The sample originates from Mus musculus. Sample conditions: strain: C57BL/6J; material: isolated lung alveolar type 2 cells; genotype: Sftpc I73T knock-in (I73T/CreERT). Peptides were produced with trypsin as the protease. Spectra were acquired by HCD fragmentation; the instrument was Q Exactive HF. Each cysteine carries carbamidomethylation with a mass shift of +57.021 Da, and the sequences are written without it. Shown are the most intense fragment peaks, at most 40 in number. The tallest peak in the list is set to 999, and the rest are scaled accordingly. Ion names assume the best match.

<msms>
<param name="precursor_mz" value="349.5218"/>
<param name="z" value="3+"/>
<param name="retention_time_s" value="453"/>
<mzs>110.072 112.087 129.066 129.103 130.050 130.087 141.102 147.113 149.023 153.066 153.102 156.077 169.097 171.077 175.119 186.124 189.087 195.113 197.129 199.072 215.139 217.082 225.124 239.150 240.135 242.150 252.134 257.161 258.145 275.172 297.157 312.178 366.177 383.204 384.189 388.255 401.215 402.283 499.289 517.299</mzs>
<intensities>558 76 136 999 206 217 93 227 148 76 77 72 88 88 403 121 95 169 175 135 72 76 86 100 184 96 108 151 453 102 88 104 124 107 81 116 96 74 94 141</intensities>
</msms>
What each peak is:
147.113 → y1+ +K
275.172 → y2+ +Q
388.255 → y3+ +I
517.299 → y4+ +E
186.124 → b2+ +KG
401.215 → b4+ +QS
129.103 → y1-H2O+
130.087 → y1-NH3+
257.161 → y2-H2O+
258.145 → y2-NH3+
499.289 → y4-H2O+
169.097 → b2-NH3+
297.157 → b3-NH3+
383.204 → b4-H2O+
384.189 → b4-NH3+
Hits:
- KGQSEEIQK | 99%
Modified residues: none
Theoretical neutral mass: 1045.5404 Da
Precursor mass error: +3.0 ppm
Share of listed intensity explained: 47%
Bond coverage: 6 of 8
From protein: Large ribosomal subunit protein eL24 (Rpl24, Q8BP67)
Position in protein: 61-69
Taxon: Mus musculus
Residues whose order the peaks leave open: K1-G2, Q3-S4